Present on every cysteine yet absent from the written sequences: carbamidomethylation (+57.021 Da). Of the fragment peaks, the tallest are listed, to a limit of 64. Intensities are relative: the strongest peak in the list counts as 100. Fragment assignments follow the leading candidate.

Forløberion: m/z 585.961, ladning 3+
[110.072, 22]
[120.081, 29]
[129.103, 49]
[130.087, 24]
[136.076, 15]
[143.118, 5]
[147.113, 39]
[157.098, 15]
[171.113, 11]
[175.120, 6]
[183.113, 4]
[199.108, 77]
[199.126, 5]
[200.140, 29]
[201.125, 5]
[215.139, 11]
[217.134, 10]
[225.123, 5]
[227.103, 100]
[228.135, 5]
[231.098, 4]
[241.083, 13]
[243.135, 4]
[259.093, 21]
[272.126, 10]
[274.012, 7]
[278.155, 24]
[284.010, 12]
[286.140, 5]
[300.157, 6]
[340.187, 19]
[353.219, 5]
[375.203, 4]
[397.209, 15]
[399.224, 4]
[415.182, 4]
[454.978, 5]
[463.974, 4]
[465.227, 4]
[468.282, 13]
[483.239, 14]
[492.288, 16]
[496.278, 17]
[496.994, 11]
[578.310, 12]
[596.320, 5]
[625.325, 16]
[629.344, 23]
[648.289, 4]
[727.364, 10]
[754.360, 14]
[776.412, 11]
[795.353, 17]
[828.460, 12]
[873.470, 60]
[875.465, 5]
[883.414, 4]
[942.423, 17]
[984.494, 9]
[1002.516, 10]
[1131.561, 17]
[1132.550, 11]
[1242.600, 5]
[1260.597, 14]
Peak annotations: 147.113 is y1, 278.155 is y2, 492.288 is y4, 629.344 is y5, 776.412 is y6, 873.470 is y7, 1002.516 is y8, 1131.561 is y9, 1260.597 is y10, 227.103 is b2, 340.187 is b3, 397.209 is b4, 496.278 is b5, 625.325 is b6, 754.360 is b7, 883.414 is b8, 129.103 is y1-H2O, 130.087 is y1-NH3, 984.494 is y8-H2O, 1242.600 is y10-H2O, 199.108 is a2, 468.282 is a5, 143.118 is int LG-CO, 157.098 is int GV, 171.113 is int LG, 215.139 is int TI, 225.123 is int EL-H2O, 231.098 is int EE-CO, 241.083 is int EE-H2O, 243.135 is int EL, 259.093 is int EE, 286.140 is int GVE, 300.157 is int ELG, 399.224 is int ELGV, 415.182 is int GVEE, 483.239 is int PFHT, 596.320 is int PFHTI, 727.364 is int PFHTIM, 110.072 is imm H, 120.081 is imm F
Possible peptides:
* PELGVEEEPFHTIMK, probability 99%
Molecular formula: C79H122N18O25S; Protein: Condensin complex subunit 1 (NCAPD2, Q15021); Measured neutral mass: 1754.861 Da

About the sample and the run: Sample source (organism): Homo sapiens. Conditions of this sample: strain: HEK293T; material: cells; method: Q Exactive, data-dependent MS/MS. Tandem mass spectra were obtained by HCD.